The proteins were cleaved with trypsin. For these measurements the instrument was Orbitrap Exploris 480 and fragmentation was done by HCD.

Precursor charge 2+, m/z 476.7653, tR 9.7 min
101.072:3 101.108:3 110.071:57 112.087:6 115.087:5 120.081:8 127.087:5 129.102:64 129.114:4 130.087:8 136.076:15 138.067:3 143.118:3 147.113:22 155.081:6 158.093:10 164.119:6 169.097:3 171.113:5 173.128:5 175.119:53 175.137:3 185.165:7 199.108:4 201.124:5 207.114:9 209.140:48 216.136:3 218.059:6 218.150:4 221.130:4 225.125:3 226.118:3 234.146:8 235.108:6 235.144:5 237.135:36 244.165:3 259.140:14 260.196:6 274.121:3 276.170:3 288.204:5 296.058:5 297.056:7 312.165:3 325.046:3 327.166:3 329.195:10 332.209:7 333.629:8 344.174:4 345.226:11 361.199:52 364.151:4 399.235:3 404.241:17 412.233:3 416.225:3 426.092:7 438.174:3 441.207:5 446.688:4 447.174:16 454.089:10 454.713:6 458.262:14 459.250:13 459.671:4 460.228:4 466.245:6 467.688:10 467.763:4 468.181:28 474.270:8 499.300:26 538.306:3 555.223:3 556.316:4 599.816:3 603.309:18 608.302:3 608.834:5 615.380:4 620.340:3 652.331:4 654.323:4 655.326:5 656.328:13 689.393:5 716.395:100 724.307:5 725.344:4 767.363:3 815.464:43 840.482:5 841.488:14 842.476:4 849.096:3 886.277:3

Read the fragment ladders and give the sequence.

Precursor m/z 476.7653, charge 2+, neutral mass 951.516 Da.

y-ion ladder, read starting at the C-terminus, from H2O plus a proton (19.018):
y1 175.119: +156.101 = R
y3 345.226: +170.107 = possibly A + V, or G + L/I (order not shown)
y4 474.270: +129.044 = E
y5 603.309: +129.039 = E
y6 716.395: +113.086 = L/I
y7 815.464: +99.069 = V
Delta (MH+ - last y): 137.06 = H

Stepping through the b ions from the N-terminus, beginning from a proton (1.007):
b2 237.135: +236.128 = possibly H + V (order not shown)
b 608.302: +371.167 = an unresolved gap
From the final b ion to the full peptide (MH+, water subtracted): 326.21 = an unresolved gap

Combined: HVLEE<gap 170.107>R. These steps give only the mass of each gap. L stands for leucine or isoleucine, which have the same mass.

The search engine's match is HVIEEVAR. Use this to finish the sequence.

Gap 170.107 -> VA (170.106)
The whole peptide comes to 951.514 Da, against 951.516 measured.

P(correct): 0.99
Annotation: 110.07 imm H, 112.09 imm R-NH3, 129.11 imm R, 158.09 y1-NH3, 175.12 y1, 209.14 a2, 237.14 b2, 332.21 b3-H2O, 345.23 y3, 467.76 p-H2O^2, 474.27 y4, 603.31 y5, 608.30 b5, 716.40 y6, 815.46 y7